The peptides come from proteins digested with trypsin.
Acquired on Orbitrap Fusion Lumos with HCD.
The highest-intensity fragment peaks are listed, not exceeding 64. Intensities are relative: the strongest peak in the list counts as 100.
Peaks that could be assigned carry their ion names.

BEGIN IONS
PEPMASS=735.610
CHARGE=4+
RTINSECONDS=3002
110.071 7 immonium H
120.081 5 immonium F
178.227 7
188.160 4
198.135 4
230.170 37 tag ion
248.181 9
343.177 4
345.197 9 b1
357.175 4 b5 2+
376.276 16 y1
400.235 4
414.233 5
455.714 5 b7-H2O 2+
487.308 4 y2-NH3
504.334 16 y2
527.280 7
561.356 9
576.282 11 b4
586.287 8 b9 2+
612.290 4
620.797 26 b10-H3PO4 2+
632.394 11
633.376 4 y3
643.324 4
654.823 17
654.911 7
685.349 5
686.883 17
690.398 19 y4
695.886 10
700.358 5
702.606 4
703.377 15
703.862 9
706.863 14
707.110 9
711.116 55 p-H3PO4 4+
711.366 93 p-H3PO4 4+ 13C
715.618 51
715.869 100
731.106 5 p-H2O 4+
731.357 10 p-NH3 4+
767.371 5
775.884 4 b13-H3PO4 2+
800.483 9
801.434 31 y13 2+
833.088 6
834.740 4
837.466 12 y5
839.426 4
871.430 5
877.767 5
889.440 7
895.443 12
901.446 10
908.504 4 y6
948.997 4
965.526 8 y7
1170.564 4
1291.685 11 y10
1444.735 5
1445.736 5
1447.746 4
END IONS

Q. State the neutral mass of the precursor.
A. The expression (m/z − 1.00728) × 4 evaluates to 2938.411 Da.

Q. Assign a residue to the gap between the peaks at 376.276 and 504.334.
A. The gap amounts to 128.058; the matching residue is glutamine (Q) at residue mass 128.059.

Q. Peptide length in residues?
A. Its length is 23 residues.

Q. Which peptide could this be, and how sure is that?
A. [TMT6plex]-DSGSHSQSRS[Phospho]PGRPTQGAFGEQK[TMT6plex] [highly likely, 90%]; alternatively [TMT6plex]-DSGSHS[Phospho]QSRSPGRPTQGAFGEQK[TMT6plex] [less likely, 5%]
The site of the modification is ambiguous.

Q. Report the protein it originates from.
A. Transcriptional activator GLI3 (Gli3, Q61602), residues 655 to 677.